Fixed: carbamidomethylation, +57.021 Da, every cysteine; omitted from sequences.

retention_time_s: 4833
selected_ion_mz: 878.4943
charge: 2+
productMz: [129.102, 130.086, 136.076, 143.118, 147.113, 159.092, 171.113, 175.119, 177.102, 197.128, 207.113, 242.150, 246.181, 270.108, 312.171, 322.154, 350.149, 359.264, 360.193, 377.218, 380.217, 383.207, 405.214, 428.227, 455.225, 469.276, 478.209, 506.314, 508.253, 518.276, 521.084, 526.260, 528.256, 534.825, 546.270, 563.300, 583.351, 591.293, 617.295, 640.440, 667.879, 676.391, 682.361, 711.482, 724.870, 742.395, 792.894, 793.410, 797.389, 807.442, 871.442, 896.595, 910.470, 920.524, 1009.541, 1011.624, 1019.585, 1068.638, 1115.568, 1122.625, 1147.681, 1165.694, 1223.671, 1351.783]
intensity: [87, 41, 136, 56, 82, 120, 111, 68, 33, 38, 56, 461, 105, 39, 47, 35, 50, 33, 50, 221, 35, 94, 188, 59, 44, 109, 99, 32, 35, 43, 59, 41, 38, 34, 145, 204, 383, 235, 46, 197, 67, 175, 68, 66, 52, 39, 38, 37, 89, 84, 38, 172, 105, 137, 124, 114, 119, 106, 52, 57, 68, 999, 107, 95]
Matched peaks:
  147.113 y1+ +K
  246.181 y2+ +V
  359.264 y3+ +I
  640.440 y6+ +PAL
  711.482 y7+ +A
  896.595 y9+ +GK
  1011.624 y10+ +D
  506.314 y10++
  1068.638 y11+ +G
  534.825 y11++
  1165.694 y12+ +P
  583.351 y12++
  1351.783 y13+ +W
  676.391 y13++
  171.113 b2+ +GL
  242.150 b3+ +A
  405.214 b4+ +Y
  591.293 b5+ +W
  129.102 y1-H2O+
  130.086 y1-NH3+
  1147.681 y12-H2O+
  667.879 y13-NH3++
  143.118 a2+
  377.218 a4+
  563.300 a5+
  270.108 int PGD
  322.154 int YW-CO
  350.149 int YW
  455.225 int PGDGK
  526.260 int PGDGKA
  136.076 imm. Y
  159.092 imm. W
Assignment: GLAYWPGDGKAPALIVK
Match probability: 99%
Chemical formula: C84H130N20O21 | Precursor error: +1.2 ppm | Matched intensity: 69% | Bonds covered: 12 of 16 | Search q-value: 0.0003 | Neutral mass: 1754.974 Da | Order not fixed by the main ion series: G1-L2, G9-K10, P12-L14

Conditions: Organism of origin: Methylocystis hydrogenophila. Cell pellets lysed by sonication in 2% sodium deoxycholate with TCEP at 95 °C, alkylated with iodoacetamide, digested with LysC and trypsin, SDC removed with TFA, C18 desalted; label-free LC-MS/MS on Q Exactive. Recorded for this sample: strain: SC2; material: cells. Enzyme used for proteolysis: trypsin. Which instrument? Q Exactive.